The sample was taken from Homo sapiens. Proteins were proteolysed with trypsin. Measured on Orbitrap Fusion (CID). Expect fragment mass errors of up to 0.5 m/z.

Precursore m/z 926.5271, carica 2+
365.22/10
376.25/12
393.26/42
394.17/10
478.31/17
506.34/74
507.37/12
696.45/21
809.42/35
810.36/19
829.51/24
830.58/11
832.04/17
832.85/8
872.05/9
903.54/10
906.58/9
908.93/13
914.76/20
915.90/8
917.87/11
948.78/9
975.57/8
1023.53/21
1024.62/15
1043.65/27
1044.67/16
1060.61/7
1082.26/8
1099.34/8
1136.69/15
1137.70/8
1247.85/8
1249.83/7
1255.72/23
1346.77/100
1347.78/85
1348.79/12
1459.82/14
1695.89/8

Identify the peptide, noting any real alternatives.
[+229.1629]-YIPLIVDIC[+57.0215]C[+57.0215]K[+229.1629] (prob. 0.99)

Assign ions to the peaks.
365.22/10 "a1"
376.25/12 "y1"
393.26/42 "b1"
394.17/10 "b1 13C"
478.31/17 "a2"
506.34/74 "b2"
507.37/12 "b2 13C"
696.45/21 "y3"
809.42/35 "y4"
810.36/19 "y4 13C"
829.51/24 "b5"
830.58/11 "b5 13C"
832.04/17 "unassigned"
832.85/8 "unassigned"
872.05/9 "unassigned"
903.54/10 "unassigned"
906.58/9 "unassigned"
908.93/13 "unassigned"
914.76/20 "unassigned"
915.90/8 "unassigned"
917.87/11 "prec-H2O++"
948.78/9 "unassigned"
975.57/8 "unassigned"
1023.53/21 "y6"
1024.62/15 "y6 13C"
1043.65/27 "b7"
1044.67/16 "b7 13C"
1060.61/7 "unassigned"
1082.26/8 "unassigned"
1099.34/8 "unassigned"
1136.69/15 "y7"
1137.70/8 "y7 13C"
1247.85/8 "unassigned"
1249.83/7 "y8"
1255.72/23 "unassigned"
1346.77/100 "y9"
1347.78/85 "y9 13C"
1348.79/12 "unassigned"
1459.82/14 "y10"
1695.89/8 "unassigned"

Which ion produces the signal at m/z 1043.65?
At m/z 1043.65 the ion is b7, which denotes the first 7 residues (YIPLIVD), charge 1+.

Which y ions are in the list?
y1, y3, y4, y6, y7, y8, y9 and y10.

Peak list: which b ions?
b1, b2, b5 and b7.

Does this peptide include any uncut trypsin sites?
Missed cleavages: none.